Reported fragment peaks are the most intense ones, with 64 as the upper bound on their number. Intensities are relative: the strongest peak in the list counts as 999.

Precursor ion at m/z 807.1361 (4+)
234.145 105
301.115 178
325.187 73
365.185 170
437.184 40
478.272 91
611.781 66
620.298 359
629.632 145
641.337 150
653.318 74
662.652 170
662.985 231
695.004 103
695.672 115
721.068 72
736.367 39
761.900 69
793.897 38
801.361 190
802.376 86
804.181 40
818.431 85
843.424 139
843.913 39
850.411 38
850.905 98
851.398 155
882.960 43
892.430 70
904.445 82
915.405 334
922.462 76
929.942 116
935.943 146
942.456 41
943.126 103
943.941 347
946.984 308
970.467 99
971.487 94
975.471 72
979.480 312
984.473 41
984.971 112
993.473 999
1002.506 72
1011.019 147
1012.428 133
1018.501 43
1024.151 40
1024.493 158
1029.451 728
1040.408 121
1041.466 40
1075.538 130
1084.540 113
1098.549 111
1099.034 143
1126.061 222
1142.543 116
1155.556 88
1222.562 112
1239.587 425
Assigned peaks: {"b17++": 993.473, "y8": 1029.451, "y10": 1239.587, "y10++": 620.298, "b16++": 943.941, "y7": 915.405, "b17+++ iso1": 662.985, "y6": 801.361, "b3": 301.115, "y3": 365.185, "b17+++": 662.652, "y5": 641.337, "b16+++": 629.632, "y8-NH3": 1012.428, "y9": 1142.543, "b17-NH3++": 984.971, "y10-NH3": 1222.562, "b19++": 1098.549, "y2": 234.145, "b18+++": 695.004, "b15++": 850.905, "y4": 478.272, "b20++": 1155.556, "precursor-H2O++++": 802.376, "int(PIN)": 325.187, "y24+++": 975.471, "y10-NH3++": 611.781, "y23+++": 942.456, "b17-H2O++": 984.473, "int(C[Carbamidomethyl]YL)": 437.184}
Rank 1: DGQVDARFFGQHDRAWVPINNC[Carbamidomethyl]YLMSK as its M+1 isotope (90%)
Modifications: carbamidomethylation on C22
Elemental formula: C142H210N42O41S2
Matched intensity: 62%
Backbone bonds with an ion: 13 of 26
Protein's organism: Homo sapiens
Measured neutral mass: 3224.515 Da (M+1 peak)

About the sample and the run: The sample was sourced from Homo sapiens. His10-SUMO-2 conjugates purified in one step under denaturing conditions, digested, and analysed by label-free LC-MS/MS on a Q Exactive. Proteolysis: trypsin. Fragmentation by HCD.